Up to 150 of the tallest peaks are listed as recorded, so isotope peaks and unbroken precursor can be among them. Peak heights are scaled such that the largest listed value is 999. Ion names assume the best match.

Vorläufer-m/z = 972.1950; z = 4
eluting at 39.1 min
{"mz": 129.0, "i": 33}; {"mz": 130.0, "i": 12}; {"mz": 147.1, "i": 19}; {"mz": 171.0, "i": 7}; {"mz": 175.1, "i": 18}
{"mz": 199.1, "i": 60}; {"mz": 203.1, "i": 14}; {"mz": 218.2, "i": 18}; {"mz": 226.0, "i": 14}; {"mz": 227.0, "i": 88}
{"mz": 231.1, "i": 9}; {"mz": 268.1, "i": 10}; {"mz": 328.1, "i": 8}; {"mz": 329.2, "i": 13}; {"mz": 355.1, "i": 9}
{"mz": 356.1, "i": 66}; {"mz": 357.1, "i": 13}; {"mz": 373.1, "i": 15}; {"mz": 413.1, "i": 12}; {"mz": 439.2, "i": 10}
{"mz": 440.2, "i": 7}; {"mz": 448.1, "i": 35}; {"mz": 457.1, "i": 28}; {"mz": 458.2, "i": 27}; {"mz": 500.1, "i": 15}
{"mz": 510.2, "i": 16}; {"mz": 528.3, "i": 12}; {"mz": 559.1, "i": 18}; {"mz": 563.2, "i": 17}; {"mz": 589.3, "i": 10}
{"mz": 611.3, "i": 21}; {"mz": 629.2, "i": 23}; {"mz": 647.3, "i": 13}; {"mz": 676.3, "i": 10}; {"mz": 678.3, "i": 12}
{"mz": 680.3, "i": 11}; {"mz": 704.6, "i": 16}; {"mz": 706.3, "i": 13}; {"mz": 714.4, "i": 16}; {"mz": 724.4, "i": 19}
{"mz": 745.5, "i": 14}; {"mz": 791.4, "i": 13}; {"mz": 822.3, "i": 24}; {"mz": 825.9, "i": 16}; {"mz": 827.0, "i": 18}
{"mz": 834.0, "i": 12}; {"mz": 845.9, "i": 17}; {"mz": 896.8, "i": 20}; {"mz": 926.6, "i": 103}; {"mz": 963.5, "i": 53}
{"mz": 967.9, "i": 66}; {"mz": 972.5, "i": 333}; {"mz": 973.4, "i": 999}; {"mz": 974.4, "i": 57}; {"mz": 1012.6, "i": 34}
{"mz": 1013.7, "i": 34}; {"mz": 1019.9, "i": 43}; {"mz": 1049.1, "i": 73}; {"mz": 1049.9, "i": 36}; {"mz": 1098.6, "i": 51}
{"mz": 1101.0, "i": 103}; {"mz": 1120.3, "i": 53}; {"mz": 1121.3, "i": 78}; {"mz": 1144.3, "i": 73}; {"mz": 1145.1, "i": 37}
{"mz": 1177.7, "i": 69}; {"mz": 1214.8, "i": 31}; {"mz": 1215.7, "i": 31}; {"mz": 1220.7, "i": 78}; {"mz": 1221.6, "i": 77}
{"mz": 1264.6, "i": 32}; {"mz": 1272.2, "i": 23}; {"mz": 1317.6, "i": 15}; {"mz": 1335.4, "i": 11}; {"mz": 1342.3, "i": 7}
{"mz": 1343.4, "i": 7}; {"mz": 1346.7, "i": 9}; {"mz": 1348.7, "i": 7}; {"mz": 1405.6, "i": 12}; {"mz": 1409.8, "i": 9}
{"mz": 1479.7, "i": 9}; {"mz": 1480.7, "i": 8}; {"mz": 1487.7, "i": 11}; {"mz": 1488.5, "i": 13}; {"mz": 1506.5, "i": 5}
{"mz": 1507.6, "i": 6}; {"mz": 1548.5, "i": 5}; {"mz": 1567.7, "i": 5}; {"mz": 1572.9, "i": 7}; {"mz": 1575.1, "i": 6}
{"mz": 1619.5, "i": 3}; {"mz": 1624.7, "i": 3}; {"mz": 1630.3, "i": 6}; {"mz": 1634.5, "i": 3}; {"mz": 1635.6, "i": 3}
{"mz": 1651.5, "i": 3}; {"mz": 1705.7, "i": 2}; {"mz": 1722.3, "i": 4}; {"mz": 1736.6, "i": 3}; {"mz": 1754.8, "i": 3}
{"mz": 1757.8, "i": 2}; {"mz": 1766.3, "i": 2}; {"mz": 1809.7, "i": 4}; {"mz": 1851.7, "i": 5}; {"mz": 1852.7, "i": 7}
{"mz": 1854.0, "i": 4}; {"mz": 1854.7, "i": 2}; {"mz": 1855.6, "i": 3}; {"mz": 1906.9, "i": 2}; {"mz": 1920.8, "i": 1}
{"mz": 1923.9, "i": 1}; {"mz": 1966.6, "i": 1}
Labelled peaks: 129.0 [y1-H2O+]; 147.1 [y1+]; 199.1 [a2+]; 218.2 [y2+]; 227.0 [b2+]; 328.1 [a3+]; 329.2 [y3-H2O+]; 356.1 [b3+]; 357.1 [b3+ M+1]; 439.2 [b4-H2O+]; 448.1 [y4+]; 457.1 [b4+]; 500.1 [a5+]; 510.2 [b5-H2O+]; 528.3 [b5+]; 563.2 [y5+]; 611.3 [b6-H2O+]; 629.2 [b6+]; 647.3 [y12++]; 676.3 [y6+]; 714.4 [a7+]; 791.4 [y7+]; 845.9 [b16++]; 896.8 [b17++]; 926.6 [y18++]; 967.9 [parent-H2O++++]; 1012.6 [y20++]; 1019.9 [y30+++]; 1049.1 [y31+++]; 1098.6 [y22++]; 1101.0 [b22-H2O++]; 1120.3 [y33+++]; 1144.3 [y34+++]; 1177.7 [y35+++]; 1317.6 [a13+]; 1335.4 [y26++]; 1479.7 [y14+]; 1480.7 [y14+ M+1]; 1572.9 [y31++]; 1736.6 [y17-H2O+]; 1754.8 [y17+]; 1851.7 [y18+]; 1852.7 [y18+ M+1]
Best hit: PEETATLSTGTEKTEDTATAPSTSADKADGMDIDTEAK [99%]
PTMs: none | Elemental formula: C157H257N41O71S | Monoisotopic mass: 3884.7481 Da | Mass error: +0.7 ppm | Matched intensity: 36% | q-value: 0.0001 | Observed mass: 3884.751 Da | Order not shown by the fragments: P1-E2, T9-E12, K13-D16, T19-A20, S22-S24, A25-D26, K27-M31, T35-E36

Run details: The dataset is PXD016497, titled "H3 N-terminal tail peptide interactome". Species of origin: Xenopus laevis. Recorded for this sample: material: egg extract; extract: biotinylated H3.3 N-terminal tail peptide pull-down, streptavidin beads. Peptides were produced with trypsin as the protease. Instrument and fragmentation method: Orbitrap Fusion, HCD. MS2 resolution: low (0.5 m/z tolerance).